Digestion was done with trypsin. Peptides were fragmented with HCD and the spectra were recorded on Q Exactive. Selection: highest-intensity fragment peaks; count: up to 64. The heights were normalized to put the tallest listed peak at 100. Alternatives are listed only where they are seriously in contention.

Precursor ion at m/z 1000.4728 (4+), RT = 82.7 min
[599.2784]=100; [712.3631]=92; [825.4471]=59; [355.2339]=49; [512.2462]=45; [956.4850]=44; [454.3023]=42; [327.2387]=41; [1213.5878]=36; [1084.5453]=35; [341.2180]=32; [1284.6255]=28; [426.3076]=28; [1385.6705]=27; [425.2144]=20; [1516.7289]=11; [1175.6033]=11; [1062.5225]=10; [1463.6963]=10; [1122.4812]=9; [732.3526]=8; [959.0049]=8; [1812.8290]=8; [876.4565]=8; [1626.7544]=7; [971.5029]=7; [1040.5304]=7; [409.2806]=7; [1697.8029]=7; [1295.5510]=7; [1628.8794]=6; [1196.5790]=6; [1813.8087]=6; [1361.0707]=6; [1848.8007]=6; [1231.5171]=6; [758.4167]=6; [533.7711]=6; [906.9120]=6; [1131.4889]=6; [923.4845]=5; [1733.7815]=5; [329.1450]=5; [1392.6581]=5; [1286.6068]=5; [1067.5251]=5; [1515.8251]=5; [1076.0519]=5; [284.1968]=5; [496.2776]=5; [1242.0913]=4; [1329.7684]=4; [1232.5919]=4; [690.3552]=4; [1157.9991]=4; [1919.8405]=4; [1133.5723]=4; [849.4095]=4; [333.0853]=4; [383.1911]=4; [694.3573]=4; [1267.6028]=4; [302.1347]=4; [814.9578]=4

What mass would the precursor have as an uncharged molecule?
It is 3997.862 Da, since (m/z − 1.00728) × 4 gives that value.

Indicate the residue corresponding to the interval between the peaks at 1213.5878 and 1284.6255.
A residue mass of 71.0371, that of alanine (A), matches the observed gap of 71.0377.

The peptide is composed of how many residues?
The peptide is 38 residues long.

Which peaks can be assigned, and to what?
599.2784 is y5; 712.3631 is y6; 825.4471 is y7; 355.2339 is b4; 512.2462 is y4; 956.4850 is y8; 454.3023 is b5; 327.2387 is a4; 1213.5878 is y10; 1084.5453 is y9; 341.2180 is internal GIIG; 1284.6255 is y11; 426.3076 is a5; 1385.6705 is y12; 425.2144 is y3; 1516.7289 is y13; 959.0049 is b20^2+; 1040.5304 is b21^2+; 1628.8794 is b17; 1196.5790 is y10-17; 1813.8087 is y34-18^2+; 1848.8007 is y16; 758.4167 is b16^2+; 533.7711 is y9-18^2+; 923.4845 is b19^2+; 1733.7815 is y15; 329.1450 is internal AEQ; 1067.5251 is y9-17; 1515.8251 is b16; 1076.0519 is b22^2+; 284.1968 is internal LGI; 496.2776 is internal PDGII; 1242.0913 is b25^2+; 1329.7684 is b14; 1919.8405 is y17; 1133.5723 is b23^2+; 333.0853 is internal DGC[+57.0215]; 383.1911 is internal PDGI; 694.3573 is y6-18; 1267.6028 is y11-17; 302.1347 is internal TAE; 814.9578 is b17^2+

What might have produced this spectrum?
{"ALGIVPDGIIGHSVGELGC[+57.0215]AYADGC[+57.0215]MTAEQMILSSYSR": "99%"}

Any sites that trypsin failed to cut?
The peptide contains none.

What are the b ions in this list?
b4, b5, b14, b16, b17, b19, b20, b21, b22, b23 and b25.